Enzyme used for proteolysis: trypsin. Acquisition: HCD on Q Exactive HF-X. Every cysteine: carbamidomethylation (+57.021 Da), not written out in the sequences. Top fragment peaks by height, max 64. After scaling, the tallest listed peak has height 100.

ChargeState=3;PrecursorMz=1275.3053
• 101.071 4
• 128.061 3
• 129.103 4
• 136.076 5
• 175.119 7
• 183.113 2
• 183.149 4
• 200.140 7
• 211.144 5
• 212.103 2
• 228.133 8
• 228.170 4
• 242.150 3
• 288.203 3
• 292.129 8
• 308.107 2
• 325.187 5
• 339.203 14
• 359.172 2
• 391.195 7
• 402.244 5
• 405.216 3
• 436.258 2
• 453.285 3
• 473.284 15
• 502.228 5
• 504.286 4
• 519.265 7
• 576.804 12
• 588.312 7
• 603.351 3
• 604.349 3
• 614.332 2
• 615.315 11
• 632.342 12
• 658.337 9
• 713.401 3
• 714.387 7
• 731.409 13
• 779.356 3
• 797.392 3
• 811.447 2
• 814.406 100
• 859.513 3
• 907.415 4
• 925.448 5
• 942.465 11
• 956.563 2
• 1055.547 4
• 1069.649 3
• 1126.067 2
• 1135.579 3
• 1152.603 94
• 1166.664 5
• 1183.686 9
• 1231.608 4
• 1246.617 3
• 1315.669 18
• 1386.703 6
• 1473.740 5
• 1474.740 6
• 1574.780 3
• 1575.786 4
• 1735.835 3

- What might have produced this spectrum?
  #1 QVYQIVKPLNPNFCFLQCTSAYPLQPEDANLR [0.99]

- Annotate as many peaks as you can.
  101.071 is a1, 136.076 is Y immonium, 175.119 is y1, 183.149 is internal-PL-CO, 200.140 is a2, 211.144 is internal-PL, 212.103 is internal-NP, 228.133 is b2, 228.170 is internal-VK, 242.150 is internal-QI, 288.203 is y2, 292.129 is internal-YQ, 308.107 is internal-FC, 325.187 is internal-PLN, 339.203 is internal-PLQ, 359.172 is internal-PNF, 391.195 is b3, 402.244 is y3, 405.216 is internal-YQI, 436.258 is internal-PLQP, 453.285 is internal-KPLN, 473.284 is y4, 502.228 is b4-NH3, 504.286 is internal-VYQI, 576.804 is y10 2+, 588.312 is y5, 604.349 is a5, 614.332 is b5-H2O, 615.315 is b5-NH3, 632.342 is b5, 658.337 is y11 2+, 713.401 is b6-H2O, 714.387 is b6-NH3, 731.409 is b6, 779.356 is internal-PNFCFL, 814.406 is y7, 859.513 is b7, 925.448 is y8-NH3, 942.465 is y8, 956.563 is b8, 1055.547 is y9, 1069.649 is b9, 1135.579 is y10-NH3, 1152.603 is y10, 1166.664 is b10-NH3, 1183.686 is b10, 1246.617 is b21-NH3 2+, 1315.669 is y11, 1386.703 is y12, 1473.740 is y13, 1474.740 is y13 13C, 1574.780 is y14, 1575.786 is y14 13C

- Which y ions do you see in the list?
  y1, y2, y3, y4, y5, y7, y8, y9, y10, y11, y12, y13 and y14.